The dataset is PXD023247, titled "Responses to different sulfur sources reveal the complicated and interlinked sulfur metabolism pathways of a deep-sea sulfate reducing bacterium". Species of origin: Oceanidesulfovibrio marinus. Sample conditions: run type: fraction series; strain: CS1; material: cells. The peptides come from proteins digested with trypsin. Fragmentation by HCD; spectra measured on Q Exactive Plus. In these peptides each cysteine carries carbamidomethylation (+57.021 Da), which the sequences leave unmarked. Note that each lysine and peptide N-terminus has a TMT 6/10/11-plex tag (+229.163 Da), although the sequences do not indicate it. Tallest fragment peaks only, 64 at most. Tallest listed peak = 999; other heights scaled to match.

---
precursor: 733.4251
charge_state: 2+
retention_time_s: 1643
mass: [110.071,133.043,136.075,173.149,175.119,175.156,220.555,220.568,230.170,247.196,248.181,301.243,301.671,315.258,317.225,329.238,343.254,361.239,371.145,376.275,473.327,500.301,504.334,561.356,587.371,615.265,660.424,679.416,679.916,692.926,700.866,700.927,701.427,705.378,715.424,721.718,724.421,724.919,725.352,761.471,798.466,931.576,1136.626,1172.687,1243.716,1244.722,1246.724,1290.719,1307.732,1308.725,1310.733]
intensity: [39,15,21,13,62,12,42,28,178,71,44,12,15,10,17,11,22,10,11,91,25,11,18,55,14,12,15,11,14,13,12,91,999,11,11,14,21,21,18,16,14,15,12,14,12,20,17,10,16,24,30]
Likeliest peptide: GGTM(ox)ITVGQK
Reliability: 90%
Next best: -
Mods: oxidation on M4 | Calculated mass: 1464.8376 Da | Protein match: Alkyl hydroperoxide reductase C (DQK91_16965, A0A6P1ZCI2) | Location: 36-45 | Taxon: Oceanidesulfovibrio marinus | Order not fixed by the main ion series: G1-I5
Peak annotations: 230.170 intact tag; 376.275 y1; 504.334 y2; 561.356 y3; 660.424 y4; 701.427 parent-CH4SO++; 705.378 b5; 724.421 parent-H2O++; 724.919 parent-NH3++; 761.471 y5